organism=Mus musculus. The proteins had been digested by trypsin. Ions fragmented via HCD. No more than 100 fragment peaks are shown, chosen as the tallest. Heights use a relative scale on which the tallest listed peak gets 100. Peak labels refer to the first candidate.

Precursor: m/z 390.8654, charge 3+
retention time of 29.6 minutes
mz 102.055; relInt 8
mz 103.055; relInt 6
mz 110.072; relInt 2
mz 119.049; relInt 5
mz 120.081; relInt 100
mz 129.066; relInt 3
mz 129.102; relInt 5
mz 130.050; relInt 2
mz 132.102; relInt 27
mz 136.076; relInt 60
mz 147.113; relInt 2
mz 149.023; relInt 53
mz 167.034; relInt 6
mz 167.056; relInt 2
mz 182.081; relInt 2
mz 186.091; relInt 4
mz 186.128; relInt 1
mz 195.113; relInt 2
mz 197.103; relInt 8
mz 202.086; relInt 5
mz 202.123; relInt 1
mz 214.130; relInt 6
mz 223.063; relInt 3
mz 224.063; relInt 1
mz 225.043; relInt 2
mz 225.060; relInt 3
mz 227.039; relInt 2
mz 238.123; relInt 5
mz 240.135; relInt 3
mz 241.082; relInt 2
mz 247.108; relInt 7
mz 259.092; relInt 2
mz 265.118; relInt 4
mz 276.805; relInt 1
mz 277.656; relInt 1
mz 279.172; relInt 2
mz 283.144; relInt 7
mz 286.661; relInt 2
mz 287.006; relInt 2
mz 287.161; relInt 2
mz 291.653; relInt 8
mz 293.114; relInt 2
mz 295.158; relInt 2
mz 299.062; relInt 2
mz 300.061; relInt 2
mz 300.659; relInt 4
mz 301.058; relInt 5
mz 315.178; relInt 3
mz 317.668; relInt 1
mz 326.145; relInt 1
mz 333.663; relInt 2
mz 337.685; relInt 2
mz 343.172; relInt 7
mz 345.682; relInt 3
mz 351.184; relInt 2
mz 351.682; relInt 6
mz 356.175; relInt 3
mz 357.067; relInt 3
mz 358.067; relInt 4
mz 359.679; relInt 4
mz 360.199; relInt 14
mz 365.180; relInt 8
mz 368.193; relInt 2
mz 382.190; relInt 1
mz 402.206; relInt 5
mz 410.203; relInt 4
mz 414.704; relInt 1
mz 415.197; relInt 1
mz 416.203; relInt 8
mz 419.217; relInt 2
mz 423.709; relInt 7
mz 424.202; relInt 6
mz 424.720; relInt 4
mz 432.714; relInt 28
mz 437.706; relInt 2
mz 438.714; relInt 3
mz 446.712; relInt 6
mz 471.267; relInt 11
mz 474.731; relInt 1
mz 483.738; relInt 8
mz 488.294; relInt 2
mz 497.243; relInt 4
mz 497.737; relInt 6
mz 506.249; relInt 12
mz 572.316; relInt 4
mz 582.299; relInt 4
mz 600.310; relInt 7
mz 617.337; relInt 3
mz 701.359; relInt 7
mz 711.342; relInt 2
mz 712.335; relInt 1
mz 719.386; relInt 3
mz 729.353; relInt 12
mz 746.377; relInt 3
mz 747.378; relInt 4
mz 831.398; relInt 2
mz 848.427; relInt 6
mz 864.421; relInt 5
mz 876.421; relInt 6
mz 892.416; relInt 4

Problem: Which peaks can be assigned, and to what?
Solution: y1 = 132.102, y2 = 279.172, b2 = 214.130, b3 = 343.172, b4 = 471.267, b5 = 600.310, b5²⁺ = 300.659, b6 = 729.353, b6²⁺ = 365.180, b7 = 892.416, b7²⁺ = 446.712, b2-NH3 = 197.103, b3-NH3 = 326.145, b5-H2O = 582.299, b5-H2O²⁺ = 291.653, b6-H2O = 711.342, b6-H2O²⁺ = 356.175, b7-H2O²⁺ = 437.706, a3 = 315.178, a5 = 572.316, a6 = 701.359, a7 = 864.421, EE-H2O internal = 241.082, EE internal = 259.092, EY-CO internal = 265.118, EY internal = 293.114, imm. E = 102.055, imm. F = 120.081, imm. Y = 136.076

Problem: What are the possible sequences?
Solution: {"GREKEEYFI": "99%"}

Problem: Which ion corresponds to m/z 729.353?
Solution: At m/z 729.353 the ion is b6, which denotes the first 6 residues (GREKEE), charge 1+.

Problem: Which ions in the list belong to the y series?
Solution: y1 and y2.

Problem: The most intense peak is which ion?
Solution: m/z 120.081 is due to imm. F, that is, the immonium ion of phenylalanine.

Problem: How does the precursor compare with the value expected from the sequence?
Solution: Using the theoretical m/z of 390.8645, one obtains an error of +2.3 ppm.